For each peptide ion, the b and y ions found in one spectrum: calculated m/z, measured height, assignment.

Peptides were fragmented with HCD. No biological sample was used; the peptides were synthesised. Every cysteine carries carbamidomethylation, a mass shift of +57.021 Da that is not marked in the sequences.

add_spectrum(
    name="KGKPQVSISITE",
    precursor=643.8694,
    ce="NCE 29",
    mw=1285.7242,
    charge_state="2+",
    mzs=np.array([148.060, 186.124, 249.108, 314.219, 362.192, 363.219, 419.761, 449.224, 463.277, 519.819, 539.330, 570.343, 638.398, 649.340, 725.430, 838.515, 925.547, 973.520, 1038.631, 1139.678, 1158.636]),
    intensities=np.array([21, 3, 100, 12, 4, 1, 5, 3, 14, 12, 6, 20, 14, 2, 6, 19, 22, 3, 39, 5, 2]),
    assignment=["y1", "b2", "y2", "b3", "y3", "b7++", "b8++", "y4", "b9++", "b10++", "b5", "b11++", "b6", "y6", "b7", "b8", "b9", "y9", "b10", "b11", "y11"]
)

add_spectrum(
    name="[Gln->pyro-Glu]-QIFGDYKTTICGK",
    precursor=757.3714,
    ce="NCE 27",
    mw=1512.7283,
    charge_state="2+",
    mzs=np.array([147.113, 204.134, 364.165, 372.192, 429.213, 477.249, 485.755, 543.268, 544.240, 571.779, 578.297, 645.313, 679.344, 707.304, 807.439, 936.446, 970.503, 1037.494, 1085.530, 1142.551, 1150.578, 1289.620]),
    intensities=np.array([22, 51, 99, 22, 9, 24, 63, 13, 45, 41, 28, 100, 80, 6, 53, 20, 51, 12, 14, 26, 12, 7]),
    assignment=["y1", "y2", "y3", "b3", "b4", "y4", "y8++", "y9++", "b5", "y10++", "y5", "y11++", "y6", "b6", "y7", "b8", "y8", "b9", "y9", "y10", "b10", "y11"]
)

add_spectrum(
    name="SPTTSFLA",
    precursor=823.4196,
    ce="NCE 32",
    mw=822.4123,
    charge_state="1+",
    mzs=np.array([185.092, 203.139, 286.140, 387.187, 474.219, 621.288, 734.372]),
    intensities=np.array([100, 27, 46, 77, 70, 61, 34]),
    assignment=["b2", "y2", "b3", "b4", "b5", "b6", "b7"]
)

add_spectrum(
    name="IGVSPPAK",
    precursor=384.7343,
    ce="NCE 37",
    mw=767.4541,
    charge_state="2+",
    mzs=np.array([147.113, 171.113, 206.631, 218.150, 315.203, 412.255, 499.287, 598.356, 655.377]),
    intensities=np.array([8, 12, 1, 6, 40, 100, 24, 2, 17]),
    assignment=["y1", "b2", "y4++", "y2", "y3", "y4", "y5", "y6", "y7"]
)

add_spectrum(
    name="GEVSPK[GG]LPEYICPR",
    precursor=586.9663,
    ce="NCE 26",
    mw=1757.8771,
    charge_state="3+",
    mzs=np.array([187.071, 272.172, 273.147, 286.140, 354.679, 373.172, 432.202, 467.726, 524.268, 545.286, 645.337, 693.864, 708.350, 712.362, 737.380, 786.914, 825.446, 837.392, 934.445, 1047.529, 1051.542, 1214.605]),
    intensities=np.array([25, 4, 2, 11, 3, 10, 14, 50, 4, 16, 5, 100, 23, 6, 42, 9, 17, 10, 48, 8, 2, 1]),
    assignment=["b2", "y2", "y4++", "b3", "y5++", "b4", "y3", "y7++", "y8++", "y4", "y9++", "y10++", "y5", "b6", "y11++", "y12++", "b7", "y6", "y7", "y8", "b9", "b10"]
)

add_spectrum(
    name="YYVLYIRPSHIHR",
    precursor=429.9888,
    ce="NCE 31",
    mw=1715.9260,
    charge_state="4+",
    mzs=np.array([175.119, 213.135, 312.178, 327.134, 373.706, 393.556, 425.262, 431.251, 451.757, 508.299, 589.831, 646.373, 695.907, 746.406]),
    intensities=np.array([13, 2, 6, 5, 1, 4, 4, 8, 4, 18, 92, 100, 15, 10]),
    assignment=["y1", "y3++", "y2", "b2", "y6++", "y9+++", "y3", "y10+++", "y7++", "y8++", "y9++", "y10++", "y11++", "y6"]
)

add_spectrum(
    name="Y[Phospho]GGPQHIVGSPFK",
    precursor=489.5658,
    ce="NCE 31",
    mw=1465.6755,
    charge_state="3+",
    mzs=np.array([147.113, 294.181, 301.058, 358.080, 360.629, 391.234, 417.171, 442.753, 478.266, 506.782, 535.287, 555.309, 583.191, 583.819, 612.330, 634.356, 720.250, 747.440, 884.499, 1012.557]),
    intensities=np.array([24, 10, 45, 7, 7, 51, 2, 27, 10, 2, 65, 40, 2, 84, 100, 70, 28, 35, 45, 9]),
    assignment=["y1", "y2", "b2", "b3", "b6++", "y3", "b7++", "y8++", "y4", "y9++", "y5", "y10++", "b5", "y11++", "y12++", "y6", "b6", "y7", "y8", "y9"]
)

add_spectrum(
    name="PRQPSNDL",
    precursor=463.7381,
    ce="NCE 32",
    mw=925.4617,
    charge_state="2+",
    mzs=np.array([132.102, 240.140, 247.129, 254.161, 283.656, 340.677, 382.220, 398.191, 545.257, 566.305, 680.347, 795.374, 829.416]),
    intensities=np.array([49, 8, 29, 70, 27, 17, 62, 62, 9, 36, 63, 100, 13]),
    assignment=["y1", "b4++", "y2", "b2", "b5++", "b6++", "b3", "b7++", "y5", "b5", "b6", "b7", "y7"]
)

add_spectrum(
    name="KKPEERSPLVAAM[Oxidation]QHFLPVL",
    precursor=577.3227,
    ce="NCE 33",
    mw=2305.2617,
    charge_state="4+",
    mzs=np.array([129.102, 132.102, 231.170, 257.197, 328.223, 355.873, 412.575, 428.238, 483.293, 485.266, 533.306, 573.638, 582.840, 608.666, 618.359, 622.661, 651.680, 653.878, 660.356, 692.707, 725.730, 726.408, 726.729, 727.395, 855.468, 859.954, 933.488, 990.030]),
    intensities=np.array([54, 100, 3, 33, 10, 1, 2, 1, 2, 1, 11, 48, 13, 2, 9, 83, 11, 4, 86, 6, 2, 2, 1, 3, 1, 6, 3, 8]),
    assignment=["b2++", "y1", "y2", "b2", "y3", "b9+++", "b11+++", "b7++", "b4", "b13+++", "b9++", "b15+++", "b10++", "y16+++", "b11++", "b16+++", "y17+++", "b12++", "b17+++", "b18+++", "b19+++", "y13++", "y19+++", "b13++", "b7", "b15++", "b16++", "b17++"]
)